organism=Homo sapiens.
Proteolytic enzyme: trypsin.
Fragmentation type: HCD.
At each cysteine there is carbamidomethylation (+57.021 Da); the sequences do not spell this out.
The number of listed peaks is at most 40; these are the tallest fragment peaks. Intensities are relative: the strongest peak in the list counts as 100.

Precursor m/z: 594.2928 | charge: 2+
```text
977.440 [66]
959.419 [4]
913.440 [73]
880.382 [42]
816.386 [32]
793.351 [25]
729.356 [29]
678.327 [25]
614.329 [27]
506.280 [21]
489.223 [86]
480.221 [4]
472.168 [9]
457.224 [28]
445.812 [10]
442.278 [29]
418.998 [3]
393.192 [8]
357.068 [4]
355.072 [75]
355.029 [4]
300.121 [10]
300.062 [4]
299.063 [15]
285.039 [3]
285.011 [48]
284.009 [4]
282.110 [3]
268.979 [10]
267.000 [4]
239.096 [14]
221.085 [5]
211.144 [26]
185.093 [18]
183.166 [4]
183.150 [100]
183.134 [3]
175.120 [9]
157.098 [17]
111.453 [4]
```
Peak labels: y1 175.120 | y3 393.192 | y4 506.280 | y6 678.327 | y7 793.351 | y8 880.382 | y9 977.440 | y9 2+ 489.223 | b2 211.144 | y4-CH4SO 442.278 | y6-CH4SO 614.329 | y7-CH4SO 729.356 | y8-CH4SO 816.386 | y9-CH4SO 913.440 | y9-H2O 959.419 | y9-CH4SO 2+ 457.224 | y9-H2O 2+ 480.221 | a2 183.150 | int PS-CO 157.098 | int PS 185.093 | int PSD-H2O 282.110 | int PSD 300.121 | int PSDGD 472.168
Sequence: PLPSDGDIAM[Oxidation]R - 99%
Mass error: +4.9 ppm | Matched intensity: 76% | Cleavages seen: 7 of 10 | Protein: Golgi-associated RAB2 interactor protein 5A (GARIN5A, Q6IPT2) | Species: Homo sapiens